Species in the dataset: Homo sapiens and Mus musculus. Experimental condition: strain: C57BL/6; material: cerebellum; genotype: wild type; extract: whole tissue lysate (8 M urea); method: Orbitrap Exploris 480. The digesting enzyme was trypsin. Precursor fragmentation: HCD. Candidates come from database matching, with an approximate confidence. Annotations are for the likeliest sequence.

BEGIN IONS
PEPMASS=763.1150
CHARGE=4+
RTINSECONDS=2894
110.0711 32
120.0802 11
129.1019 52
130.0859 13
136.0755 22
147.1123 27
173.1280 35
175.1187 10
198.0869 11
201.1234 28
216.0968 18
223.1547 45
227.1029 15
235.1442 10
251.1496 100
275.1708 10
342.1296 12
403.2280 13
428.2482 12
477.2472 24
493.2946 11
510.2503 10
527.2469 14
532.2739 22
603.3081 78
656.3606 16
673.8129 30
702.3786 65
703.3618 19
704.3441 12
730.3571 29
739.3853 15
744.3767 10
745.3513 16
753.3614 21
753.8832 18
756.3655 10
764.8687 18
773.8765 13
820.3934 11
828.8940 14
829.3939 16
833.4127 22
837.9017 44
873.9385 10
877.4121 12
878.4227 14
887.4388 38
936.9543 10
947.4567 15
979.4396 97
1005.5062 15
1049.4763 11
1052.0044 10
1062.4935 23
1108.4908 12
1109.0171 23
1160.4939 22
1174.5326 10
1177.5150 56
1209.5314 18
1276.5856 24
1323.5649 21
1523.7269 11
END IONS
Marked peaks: [(110.0711, "imm(H)"), (129.1019, "y1-18"), (130.0859, "y1-17"), (147.1123, "y1"), (173.1280, "internal-LS-28"), (198.0869, "internal-SQ-18"), (201.1234, "internal-LS"), (216.0968, "internal-SQ"), (223.1547, "a2"), (227.1029, "internal-PE"), (251.1496, "b2"), (275.1708, "y2"), (342.1296, "internal-PED"), (403.2280, "y3"), (428.2482, "internal-LSQV"), (477.2472, "b4"), (532.2739, "y4"), (603.3081, "y5"), (673.8129, "b12^2+"), (702.3786, "y6"), (730.3571, "b13^2+"), (764.8687, "b14-18^2+"), (773.8765, "b14^2+"), (828.8940, "b15-18^2+"), (829.3939, "b15-17^2+"), (833.4127, "y7"), (837.9017, "b15^2+"), (877.4121, "b8"), (878.4227, "b16-18^2+"), (887.4388, "b16^2+"), (936.9543, "b17^2+"), (947.4567, "y8"), (1005.5062, "b9"), (1052.0044, "b19^2+"), (1062.4935, "y9"), (1109.0171, "b20^2+"), (1160.4939, "y10-17"), (1174.5326, "b21^2+"), (1177.5150, "y10"), (1276.5856, "y11")]
Suggested sequence: HLPEPESSKPEDLSQVVDDNMVAEQQK [99%]
Elemental formula: C128H205N35O49S | Monoisotopic mass: 3048.4346 Da | Mass error: -1.2 ppm | Intensity explained: 72% | Cleavages seen: 19 of 26 | Protein: InaD-like protein (Patj, Q63ZW7) | Position in protein: 1370-1396 | Taxon: Mus musculus